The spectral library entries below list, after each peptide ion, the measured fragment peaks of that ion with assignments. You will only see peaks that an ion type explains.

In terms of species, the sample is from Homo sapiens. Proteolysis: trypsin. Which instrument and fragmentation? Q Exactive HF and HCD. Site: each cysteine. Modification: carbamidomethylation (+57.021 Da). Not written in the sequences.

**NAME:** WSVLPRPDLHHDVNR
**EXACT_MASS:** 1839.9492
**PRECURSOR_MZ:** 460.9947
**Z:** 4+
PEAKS
159.092 : 100 [imm. W]
159.113 : 35 [internal SV-28]
175.120 : 25 [y1]
187.108 : 21 [internal SV]
223.156 : 5 [internal LH-28]
251.150 : 19 [internal LH]
253.093 : 15 [internal HD]
254.161 : 10 [internal PR]
272.137 : 4 [y2-17]
274.119 : 3 [b2]
275.125 : 4 [internal HH]
289.162 : 5 [y2]
320.661 : 24 [y5^2]
352.162 : 3 [internal HDV]
371.203 : 2 [y3-17]
388.230 : 53 [y3]
466.240 : 14 [internal PRPD]
486.232 : 4 [y4-17]
503.257 : 70 [y4]
579.326 : 16 [internal PRPDL]
623.296 : 3 [y5-17]
640.316 : 61 [y5]
716.380 : 4 [internal PRPDLH]
777.371 : 4 [y6]
890.458 : 6 [y7]
934.474 : 10 [b8-17]
1102.542 : 5 [y9]
END
Estimated confidence: confident

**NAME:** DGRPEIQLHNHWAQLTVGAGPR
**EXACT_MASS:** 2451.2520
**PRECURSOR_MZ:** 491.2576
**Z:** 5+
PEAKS
127.087 : 3 [internal GP-28]
129.066 : 6 [internal GA]
136.589 : 2 [y2^2]
155.081 : 2 [internal GP]
158.093 : 4 [y1-17]
159.092 : 33 [imm. W]
175.119 : 17 [y1]
197.128 : 3 [internal LT-18]
200.103 : 2 [internal AQ]
200.618 : 3 [y4^2]
215.138 : 2 [internal LT]
252.108 : 4 [internal HN]
255.145 : 12 [y2-17]
258.123 : 2 [internal WA]
272.172 : 14 [y2]
312.166 : 17 [y3-17]
329.156 : 6 [b3]
329.193 : 48 [y3]
383.202 : 2 [y4-17]
400.230 : 21 [y4]
440.227 : 6 [y5-17]
457.251 : 100 [y5]
495.242 : 3 [b12^3]
518.923 : 3 [b13^3]
519.254 : 3 [b13^3 iso1]
555.252 : 13 [b5]
556.326 : 18 [y6]
561.610 : 6 [b14^3]
580.792 : 7 [b10^2]
640.338 : 2 [y7-17]
640.808 : 2 [b11-17^2]
649.322 : 16 [b11^2]
668.338 : 5 [b6]
742.364 : 7 [b12^2]
769.371 : 3 [b13-17^2]
777.881 : 19 [b13^2]
796.392 : 8 [b7]
833.403 : 3 [b14-17^2]
841.911 : 14 [b14^2]
881.477 : 3 [y9-17]
909.474 : 8 [b8]
1046.539 : 7 [b9]
1160.575 : 6 [b10]
1297.637 : 2 [b11]
END
Estimated confidence: confident

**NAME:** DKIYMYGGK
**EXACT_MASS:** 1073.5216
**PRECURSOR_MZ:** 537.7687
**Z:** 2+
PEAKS
129.102 : 100 [y1-18]
130.087 : 26 [y1-17]
136.076 : 14 [imm. Y]
147.113 : 50 [y1]
186.124 : 4 [y2-18]
204.134 : 10 [y2]
226.119 : 29 [b2-18]
227.101 : 4 [b2-17]
244.129 : 16 [b2]
261.155 : 25 [y3]
329.219 : 3 [a3]
339.202 : 7 [b3-18]
357.212 : 8 [b3]
424.219 : 27 [y4]
555.262 : 12 [y5]
718.321 : 30 [y6]
831.408 : 20 [y7]
END
Estimated confidence: confident

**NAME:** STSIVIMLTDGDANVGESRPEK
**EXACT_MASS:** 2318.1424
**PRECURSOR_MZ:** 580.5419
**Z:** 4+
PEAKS
129.102 : 42 [y1-18]
130.086 : 13 [y1-17]
147.113 : 16 [y1]
161.092 : 15 [a2]
171.077 : 17 [b2-18]
189.087 : 21 [b2]
258.109 : 16 [b3-18]
288.082 : 14 [internal DGD]
300.192 : 13 [internal SIV]
371.192 : 18 [b4-18]
373.209 : 10 [y3]
389.203 : 15 [b4]
470.258 : 17 [b5-18]
488.269 : 13 [b5]
745.378 : 11 [y6]
802.406 : 100 [y7]
901.472 : 28 [y8]
1015.520 : 22 [y9]
1086.546 : 12 [y10]
1373.624 : 5 [y13]
END
Estimated confidence: confident